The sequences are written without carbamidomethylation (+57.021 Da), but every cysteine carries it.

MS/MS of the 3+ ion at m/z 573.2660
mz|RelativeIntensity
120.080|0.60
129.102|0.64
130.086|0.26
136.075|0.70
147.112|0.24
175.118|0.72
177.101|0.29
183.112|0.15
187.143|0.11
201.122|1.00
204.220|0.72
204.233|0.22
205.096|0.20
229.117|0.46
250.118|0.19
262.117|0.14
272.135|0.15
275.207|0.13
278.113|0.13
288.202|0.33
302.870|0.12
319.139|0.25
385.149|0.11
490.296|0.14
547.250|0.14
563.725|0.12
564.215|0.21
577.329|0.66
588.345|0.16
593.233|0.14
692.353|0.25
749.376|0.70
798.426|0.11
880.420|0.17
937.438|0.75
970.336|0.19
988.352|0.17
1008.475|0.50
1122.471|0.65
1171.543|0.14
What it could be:
- VEGFNYAGMGN[Deamidated]STNKK, 0.98
Theoretical neutral mass: 1716.7777 Da
Mass error: -0.9 ppm
Matched intensity: 67%
Bonds covered: 11 of 15
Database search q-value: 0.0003
Protein: ATP-dependent RNA helicase A (Dhx9, O70133)
Location: 40-55
Species: Mus musculus
Precursor neutral mass: 1716.776 Da
Order not fixed by the main ion series: V1-E2, G3-N5, T13-N14
Ions assigned:
147.112 y1
275.207 y2
490.296 y4
577.329 y5
692.353 y6
749.376 y7
880.420 y8
937.438 y9
1008.475 y10
1171.543 y11
229.117 b2
547.250 b5
129.102 y1-H2O
130.086 y1-NH3
201.122 a2
177.101 internal GF-CO
205.096 internal GF
250.118 internal NY-CO
262.117 internal FN
278.113 internal NY
319.139 internal GFN
120.080 imm. F
136.075 imm. Y

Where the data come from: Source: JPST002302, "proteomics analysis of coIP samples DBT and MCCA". The sample was sourced from Mus musculus. Co-immunoprecipitation proteomics from mouse hearts to examine interaction partners of BCKDH complex component DBT and of MCCA in wild type versus mitolnc-deficient mice. Specific antibody pull-downs are compared with IgG control pull-downs, with three biological replicates per group, each analysed as several runs. Recorded for this sample: treatment: anti-DBT antibody pull-down. The protein sample was treated with trypsin for digestion. MS2 spectra: HCD, acquired on Q Exactive.